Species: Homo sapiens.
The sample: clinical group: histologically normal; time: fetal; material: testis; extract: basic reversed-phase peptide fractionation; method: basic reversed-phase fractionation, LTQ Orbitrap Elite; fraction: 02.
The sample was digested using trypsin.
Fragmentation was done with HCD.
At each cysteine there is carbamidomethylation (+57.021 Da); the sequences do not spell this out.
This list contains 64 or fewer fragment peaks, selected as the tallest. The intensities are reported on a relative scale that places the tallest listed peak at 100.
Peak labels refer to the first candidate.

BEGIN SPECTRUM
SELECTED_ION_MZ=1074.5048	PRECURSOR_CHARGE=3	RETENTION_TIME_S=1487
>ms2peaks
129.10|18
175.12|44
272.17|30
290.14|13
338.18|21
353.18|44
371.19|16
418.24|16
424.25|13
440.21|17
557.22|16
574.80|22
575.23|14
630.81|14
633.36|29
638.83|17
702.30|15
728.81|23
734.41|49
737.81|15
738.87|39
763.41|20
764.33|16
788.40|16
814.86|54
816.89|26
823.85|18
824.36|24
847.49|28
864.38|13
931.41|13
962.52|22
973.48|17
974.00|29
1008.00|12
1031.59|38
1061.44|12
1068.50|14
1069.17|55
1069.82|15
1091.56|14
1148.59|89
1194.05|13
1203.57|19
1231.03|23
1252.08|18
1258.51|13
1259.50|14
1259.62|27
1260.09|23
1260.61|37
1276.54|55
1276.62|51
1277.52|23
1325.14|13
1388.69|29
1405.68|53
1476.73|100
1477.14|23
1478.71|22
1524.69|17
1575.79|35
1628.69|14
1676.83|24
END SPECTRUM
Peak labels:
mz,ion
175.12,y1 +R
290.14,y2 +D
418.24,y3 +K
633.36,y5 +SK
734.41,y6 +T
847.49,y7 +I
424.25,y7 2+
962.52,y8 +D
1091.56,y9 +E
1148.59,y10 +G
574.80,y10 2+
1276.62,y11 +Q
638.83,y11 2+
1405.68,y12 +E
1476.73,y13 +A
738.87,y13 2+
1575.79,y14 +V
788.40,y14 2+
1676.83,y15 +T
973.48,y18 2+ +PTA
1260.09,y23 2+
575.23,b6
931.41,b9 +KNN
1276.54,b12 +EES
737.81,b14 2+ +PT
823.85,b16 2+ +AT
1259.62,y11-NH3
1008.00,y19-H2O 2+
1194.05,y22-H2O 2+
557.22,b6-H2O
1258.51,b12-H2O
1259.50,b12-NH3
728.81,b14-H2O 2+
764.33,b15-H2O 2+
1628.69,b16-H2O
814.86,b16-H2O 2+
864.38,b17-H2O 2+
1068.50,p-H2O 3+
371.19,internal-PTAT
824.36,b16 2+ M+1
1260.61,y11-NH3 M+1
Peptide candidates:
#1 TTDEGAKNNEESPTATVAEQGEDITSKKDR	near certain
PTMs: none | Precursor mass error: -1.3 ppm | Bonds covered: 19 of 29 | From protein: Peptidyl-prolyl cis-trans isomerase FKBP5 (FKBP5, Q13451) | Location: 2-31 | Taxon: Homo sapiens | Precursor neutral mass: 3220.493 Da | Order not fixed by the main ion series: T1-A6, E10-S12, P13-T14, S26-K27